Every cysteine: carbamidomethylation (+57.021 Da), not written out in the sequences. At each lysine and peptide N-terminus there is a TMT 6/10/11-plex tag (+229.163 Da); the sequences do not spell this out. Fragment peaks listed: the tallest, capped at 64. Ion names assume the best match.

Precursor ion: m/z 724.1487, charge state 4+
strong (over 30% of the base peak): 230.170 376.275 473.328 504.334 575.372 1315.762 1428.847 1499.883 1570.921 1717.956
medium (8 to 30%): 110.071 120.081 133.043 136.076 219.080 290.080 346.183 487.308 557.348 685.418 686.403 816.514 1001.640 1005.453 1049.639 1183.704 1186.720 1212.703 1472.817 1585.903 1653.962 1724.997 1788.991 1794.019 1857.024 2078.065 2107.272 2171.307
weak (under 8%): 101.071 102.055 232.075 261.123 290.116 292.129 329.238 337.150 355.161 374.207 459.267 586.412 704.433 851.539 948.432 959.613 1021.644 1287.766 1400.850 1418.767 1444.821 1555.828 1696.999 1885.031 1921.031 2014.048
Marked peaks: Q immonium at 101.071, E immonium at 102.055, C(cam) immonium at 133.043, int. AM[+15.9949] at 219.080, cleaved tag at 230.170, int. AC at 232.075, int. CE at 290.080, int. AAM[+15.9949] at 290.116, b_1 at 329.238, y_1 at 376.275, y_2-NH3 at 487.308, y_2 at 504.334, b_3 at 557.348, y_3 at 575.372, y_4-H2O at 685.418, y_4-NH3 at 686.403, y_5 at 816.514, b_5 at 1001.640, b_7 at 1186.720, a_8 at 1287.766, b_8 at 1315.762, a_9 at 1400.850, b_9 at 1428.847, b_10 at 1499.883, b_11 at 1570.921, b_12-CH4SO at 1653.962, b_12 at 1717.956, b_13-CH4SO at 1724.997, b_13 at 1788.991, b_14-CH4SO at 1885.031, b_15 at 2078.065
Possible identities:
1) VLDSKGQELAAM[+15.9949]ACELQAQK: 99%
Chemical formula: C115[13C]12H216N29[15N]3O39S2; Precursor error: -0.0 ppm; Backbone bonds with an ion: 14 of 19; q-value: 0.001; Source protein: Periplakin (PPL, O60437); Species: Homo sapiens; Measured neutral mass: 2892.566 Da; Stretches of unproven order: L2-D3, S4-K5, G6-Q7, C14-E15, L16-Q17

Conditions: Sample from Homo sapiens. The sample: material: esophageal biopsy; multiplexed: Barrett's esophagus, paired adjacent normal and non-Barrett's control biopsies. The proteins had been digested by trypsin. The spectra were recorded on Q Exactive HF-X. Processing: isotope clusters collapsed and converted to charge 1; other peaks left as measured.